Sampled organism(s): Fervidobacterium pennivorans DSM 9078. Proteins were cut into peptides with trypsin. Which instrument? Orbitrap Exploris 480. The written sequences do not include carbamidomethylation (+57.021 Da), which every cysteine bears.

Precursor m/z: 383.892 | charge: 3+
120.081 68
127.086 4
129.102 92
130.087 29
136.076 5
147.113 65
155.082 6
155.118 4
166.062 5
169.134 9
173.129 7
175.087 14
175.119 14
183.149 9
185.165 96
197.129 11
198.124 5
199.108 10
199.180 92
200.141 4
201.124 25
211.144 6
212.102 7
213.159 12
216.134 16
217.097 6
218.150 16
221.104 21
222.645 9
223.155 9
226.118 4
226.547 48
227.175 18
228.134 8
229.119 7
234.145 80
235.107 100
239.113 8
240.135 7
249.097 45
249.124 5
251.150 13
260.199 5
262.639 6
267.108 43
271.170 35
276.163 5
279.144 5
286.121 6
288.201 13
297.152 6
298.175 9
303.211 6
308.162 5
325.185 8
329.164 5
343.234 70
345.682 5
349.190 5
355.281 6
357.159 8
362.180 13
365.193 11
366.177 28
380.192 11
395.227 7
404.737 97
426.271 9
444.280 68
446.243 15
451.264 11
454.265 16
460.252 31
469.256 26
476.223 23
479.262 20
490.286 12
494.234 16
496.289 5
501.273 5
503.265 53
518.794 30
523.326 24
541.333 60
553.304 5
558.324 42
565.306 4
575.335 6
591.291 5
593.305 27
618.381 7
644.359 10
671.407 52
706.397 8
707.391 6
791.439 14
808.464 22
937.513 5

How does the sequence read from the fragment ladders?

With m/z 383.892 and charge 3+, the precursor has a neutral mass of 1148.654 Da.

y ladder, read from the C-terminal end, beginning with water plus a proton (19.018):
y1 147.113: +128.095 = K
y2 234.145: +87.032 = S
y4 444.280: +210.135 = possibly L/I + P
y5 558.324: +114.044 = N
y6 671.407: +113.083 = L/I
y7 808.464: +137.057 = H
y8 937.513: +129.049 = E
Taking the last y ion from MH+ leaves 212.15 = possibly L/I + V

Here is the b series, read from the N-terminus and starting from a proton (1.007):
b2 213.159: +212.152 = possibly L/I + V
b4 479.262: +266.103 = possibly E + H
b6 706.397: +227.135 = possibly A + R, or L/I + N, or Q + V

Putting the steps together: {212.152}EHLN{210.135}SK. This is not a full sequence. Leu and Ile weigh the same, so both are written L.

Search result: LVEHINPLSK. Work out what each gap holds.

212.152: LV, 212.152 by calculation
210.135: PL, 210.137 by calculation
Its calculated mass is 1148.655 Da, and the precursor gives 1148.654.

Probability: 99%
Assignments: y1-H2O = 129.102, y1-NH3 = 130.087, y1 = 147.113, a2 = 185.165, b2 = 213.159, y2-H2O = 216.134, y4++ = 222.645, y2 = 234.145, b4++ = 240.135, internal-PLS = 298.175, internal-INP = 325.185, internal-EHI-H2O = 362.180, internal-HIN = 365.193, internal-VEH = 366.177, internal-EHI = 380.192, y7++ = 404.737, y4-H2O = 426.271, y4 = 444.280, a4 = 451.264, y8-H2O++ = 460.252, y8++ = 469.256, b4 = 479.262, internal-EHIN = 494.234, y9++ = 518.794, y5 = 558.324, precursor++ = 575.335, y6 = 671.407, b6 = 706.397, y7-NH3 = 791.439, y7 = 808.464, y8 = 937.513